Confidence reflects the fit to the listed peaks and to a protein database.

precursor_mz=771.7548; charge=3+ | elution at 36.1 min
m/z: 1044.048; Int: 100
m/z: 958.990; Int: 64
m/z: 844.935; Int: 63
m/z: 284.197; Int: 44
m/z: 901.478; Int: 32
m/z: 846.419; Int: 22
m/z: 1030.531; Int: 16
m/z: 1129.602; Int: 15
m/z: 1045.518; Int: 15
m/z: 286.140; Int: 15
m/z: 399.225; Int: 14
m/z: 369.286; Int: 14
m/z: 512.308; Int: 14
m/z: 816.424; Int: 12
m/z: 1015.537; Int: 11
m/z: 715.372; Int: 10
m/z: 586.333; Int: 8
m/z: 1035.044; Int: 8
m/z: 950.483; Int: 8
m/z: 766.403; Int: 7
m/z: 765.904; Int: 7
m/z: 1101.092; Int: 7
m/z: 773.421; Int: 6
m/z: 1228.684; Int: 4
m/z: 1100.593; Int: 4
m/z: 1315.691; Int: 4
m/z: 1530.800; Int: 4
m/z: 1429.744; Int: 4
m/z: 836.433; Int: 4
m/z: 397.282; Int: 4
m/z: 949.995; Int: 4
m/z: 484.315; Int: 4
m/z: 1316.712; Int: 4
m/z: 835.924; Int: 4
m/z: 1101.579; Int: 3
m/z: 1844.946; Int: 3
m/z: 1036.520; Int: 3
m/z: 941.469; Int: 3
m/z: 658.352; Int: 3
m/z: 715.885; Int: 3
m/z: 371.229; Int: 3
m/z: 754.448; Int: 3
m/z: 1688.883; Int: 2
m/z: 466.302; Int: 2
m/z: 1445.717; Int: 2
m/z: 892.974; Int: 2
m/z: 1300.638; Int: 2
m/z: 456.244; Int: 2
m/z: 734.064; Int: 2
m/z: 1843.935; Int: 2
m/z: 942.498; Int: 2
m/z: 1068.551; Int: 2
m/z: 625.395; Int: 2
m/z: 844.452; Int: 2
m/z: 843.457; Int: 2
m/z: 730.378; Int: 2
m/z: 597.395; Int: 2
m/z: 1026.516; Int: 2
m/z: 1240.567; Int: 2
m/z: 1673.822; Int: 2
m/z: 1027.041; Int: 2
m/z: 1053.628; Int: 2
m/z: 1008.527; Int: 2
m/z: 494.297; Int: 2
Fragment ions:
* 1044.048 = y20++
* 958.990 = y18++
* 844.935 = y16++
* 284.197 = b3
* 901.478 = y17++
* 846.419 = y7
* 1030.531 = y9
* 1129.602 = y10
* 286.140 = internal GID
* 399.225 = internal IGID
* 369.286 = a4
* 512.308 = b5
* 816.424 = y15++
* 1015.537 = y19++
* 715.372 = y6
* 586.333 = y5
* 1035.044 = y20-H2O++
* 950.483 = y18-NH3++
* 766.403 = y14++ isotope
* 765.904 = y14++
* 1101.092 = y21++ isotope
* 1228.684 = y11
* 1100.593 = y21++
* 1315.691 = y12
* 1530.800 = y14
* 1429.744 = y13
* 836.433 = y16-NH3++
* 397.282 = b4
* 949.995 = y18-H2O++
* 484.315 = a5
* 835.924 = y16-H2O++
* 941.469 = y8-H2O
* 658.352 = y12++
* 1688.883 = y16
* 892.974 = y17-NH3++
* 734.064 = y21+++
* 1068.551 = b11-NH3
* 625.395 = b6
* 597.395 = a6
* 1027.041 = b20-NH3++
* 494.297 = b5-H2O
Proposed peptide: IIGIDLGTTNSVVAIMEGREPK (99%)
Mods: none | Formula: C100H173N27O33S | Explained intensity: 89% | Backbone bonds with an ion: 16 of 21 | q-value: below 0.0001 | Source protein: Chaperone protein DnaK (dnaK, A0AAE6KSK2) | Measured neutral mass: 2312.243 Da | Residues whose order the peaks leave open: A14-I15, G18-K22

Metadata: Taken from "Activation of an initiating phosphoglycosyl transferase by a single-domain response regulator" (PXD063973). Species: Myxococcus xanthus DK 1622. Sample details: strain: DK1622 background; material: cells. Digested with trypsin. Spectra from Orbitrap Exploris 480, fragmentation method HCD.